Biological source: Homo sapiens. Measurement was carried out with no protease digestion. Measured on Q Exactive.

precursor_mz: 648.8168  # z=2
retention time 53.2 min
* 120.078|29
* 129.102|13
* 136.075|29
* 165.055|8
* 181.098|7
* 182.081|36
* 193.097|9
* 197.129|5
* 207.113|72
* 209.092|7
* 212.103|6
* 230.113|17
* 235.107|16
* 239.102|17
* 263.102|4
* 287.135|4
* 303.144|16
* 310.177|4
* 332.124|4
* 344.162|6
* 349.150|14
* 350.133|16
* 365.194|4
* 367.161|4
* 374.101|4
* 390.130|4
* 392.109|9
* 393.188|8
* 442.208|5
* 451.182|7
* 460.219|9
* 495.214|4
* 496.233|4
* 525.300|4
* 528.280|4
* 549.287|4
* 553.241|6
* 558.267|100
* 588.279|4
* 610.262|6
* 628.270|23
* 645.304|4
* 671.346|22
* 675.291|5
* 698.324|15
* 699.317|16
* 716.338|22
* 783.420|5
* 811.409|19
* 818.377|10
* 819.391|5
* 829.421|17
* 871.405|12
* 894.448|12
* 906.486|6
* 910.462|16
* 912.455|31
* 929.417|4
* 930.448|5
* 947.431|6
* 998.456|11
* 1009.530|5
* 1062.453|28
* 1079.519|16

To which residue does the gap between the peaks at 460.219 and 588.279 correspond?
The gap is 128.060, which matches glutamine (Q), residue mass 128.059.

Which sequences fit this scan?
QPFSQGALTQGY
How sure: high
Also possible: n/a

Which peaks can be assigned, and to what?
y1 182.08 | y2 239.10 | y3 367.16 | b4 460.22 | b5 588.28 | b6 645.30 | b7 716.34 | b8 829.42 | y3-H2O 349.15 | y3-NH3 350.13 | y4-NH3 451.18 | b2-NH3 209.09 | b4-H2O 442.21 | b6-NH3 628.27 | b7-H2O 698.32 | b8-H2O 811.41 | b9-H2O 912.46 | internal-TQG 287.14 | Y immonium 136.08

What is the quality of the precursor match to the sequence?
The mass error is +3.4 ppm, as the calculated m/z is 648.8146.

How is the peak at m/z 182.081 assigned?
m/z 182.081 corresponds to y1, i.e. the last residue (Y), charge 1+.

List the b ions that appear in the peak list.
b4, b5, b6, b7 and b8.

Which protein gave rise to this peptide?
Regulator of nonsense transcripts 1 (UPF1, Q92900), residues 1058 to 1069.